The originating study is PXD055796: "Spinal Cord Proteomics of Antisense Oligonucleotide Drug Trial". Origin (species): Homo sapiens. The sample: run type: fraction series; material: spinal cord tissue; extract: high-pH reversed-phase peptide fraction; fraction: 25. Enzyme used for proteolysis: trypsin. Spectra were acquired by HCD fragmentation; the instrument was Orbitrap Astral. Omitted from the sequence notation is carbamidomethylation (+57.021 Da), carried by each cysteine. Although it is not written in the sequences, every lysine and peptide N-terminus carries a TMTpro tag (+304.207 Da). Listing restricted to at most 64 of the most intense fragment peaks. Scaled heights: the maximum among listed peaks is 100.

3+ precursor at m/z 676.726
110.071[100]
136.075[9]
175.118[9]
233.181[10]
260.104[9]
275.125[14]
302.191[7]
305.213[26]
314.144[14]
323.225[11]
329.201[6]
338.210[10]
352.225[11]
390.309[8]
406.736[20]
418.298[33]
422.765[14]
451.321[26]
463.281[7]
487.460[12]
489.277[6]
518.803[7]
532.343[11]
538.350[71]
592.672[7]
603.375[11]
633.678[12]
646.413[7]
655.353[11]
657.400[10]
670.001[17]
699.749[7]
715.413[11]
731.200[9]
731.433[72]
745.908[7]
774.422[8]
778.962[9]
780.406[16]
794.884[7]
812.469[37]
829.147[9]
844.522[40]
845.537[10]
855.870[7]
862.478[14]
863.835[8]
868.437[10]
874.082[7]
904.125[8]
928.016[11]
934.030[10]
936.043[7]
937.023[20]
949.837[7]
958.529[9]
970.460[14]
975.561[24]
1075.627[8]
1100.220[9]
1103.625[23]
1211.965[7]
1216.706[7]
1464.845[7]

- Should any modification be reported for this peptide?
  No.

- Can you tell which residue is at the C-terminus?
  K, lysine.

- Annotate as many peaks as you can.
  451.321 y1+; 538.350 y2+; 338.210 y3++; 812.469 y4+; 406.736 y4++; 463.281 y5++; 418.298 b1+; 532.343 b2+; 603.375 b3+; 731.433 b4+; 844.522 b5+; 975.561 b6+; 1103.625 b7+; 1216.706 b8+; 745.908 b10++; 657.400 y3-H2O+; 329.201 y3-H2O++; 518.803 y6-NH3++; 958.529 b6-NH3+; 390.309 a1+; 1075.627 a7+; 260.104 internal-MQ; 275.125 internal-HH; 314.144 internal-NAQ; 110.071 Imm-H; 305.213 intact tag

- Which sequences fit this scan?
  INAQIMQLHHSK
Posterior probability: 99%

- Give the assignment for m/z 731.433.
  The ion b4+ accounts for m/z 731.433: the first 4 residues (INAQ), charge 1+.

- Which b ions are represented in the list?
  b1, b2, b3, b4, b5, b6, b7, b8 and b10.